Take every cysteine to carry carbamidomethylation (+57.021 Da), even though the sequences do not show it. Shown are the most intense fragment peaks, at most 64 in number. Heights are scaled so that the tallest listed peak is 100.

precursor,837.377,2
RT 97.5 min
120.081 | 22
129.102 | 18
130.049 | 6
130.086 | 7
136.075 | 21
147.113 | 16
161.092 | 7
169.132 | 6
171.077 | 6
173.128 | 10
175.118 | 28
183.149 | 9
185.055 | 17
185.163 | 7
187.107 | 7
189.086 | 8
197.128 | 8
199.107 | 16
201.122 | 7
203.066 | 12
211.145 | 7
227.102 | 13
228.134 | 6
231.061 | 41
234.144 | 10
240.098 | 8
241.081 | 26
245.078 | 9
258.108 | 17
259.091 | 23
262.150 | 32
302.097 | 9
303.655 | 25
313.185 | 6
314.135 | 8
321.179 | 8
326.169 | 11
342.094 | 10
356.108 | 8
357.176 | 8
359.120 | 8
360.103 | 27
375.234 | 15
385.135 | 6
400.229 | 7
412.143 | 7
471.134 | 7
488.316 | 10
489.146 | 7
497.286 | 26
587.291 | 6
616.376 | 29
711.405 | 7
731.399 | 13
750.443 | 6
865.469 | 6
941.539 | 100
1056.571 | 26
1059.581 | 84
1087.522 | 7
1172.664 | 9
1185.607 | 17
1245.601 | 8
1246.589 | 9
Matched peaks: y1 (175.118) | y2 (262.150) | y3 (375.234) | y4 (488.316) | y5 (616.376) | y6 (731.399) | y8 (941.539) | y9 (1056.571) | y10 (1185.607) | b2 (231.061) | b3 (360.103) | b4 (489.146) | b3-H2O (342.094) | b4-H2O (471.134) | a2 (203.066) | int. DPL (326.169) | int. LDQ (357.176)
Peptide call: DDEEEDPLDQLISR
Match probability: 99%
Runners-up: none found
Calculated monoisotopic mass: 1672.7428 Da
Intensity explained: 40%
Cleavages seen: 11 of 13
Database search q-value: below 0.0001
Protein match: Cytochrome c oxidase assembly factor 4 homolog, mitochondrial (COA4, Q9NYJ1)
Residues: 18-31
Observed mass: 1672.739 Da

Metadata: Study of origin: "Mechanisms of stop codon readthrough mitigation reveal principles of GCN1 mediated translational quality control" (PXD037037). Organisms in this study: Caenorhabditis elegans and Homo sapiens. The protease used was trypsin. MS instrument: Q Exactive HF | fragmentation: HCD.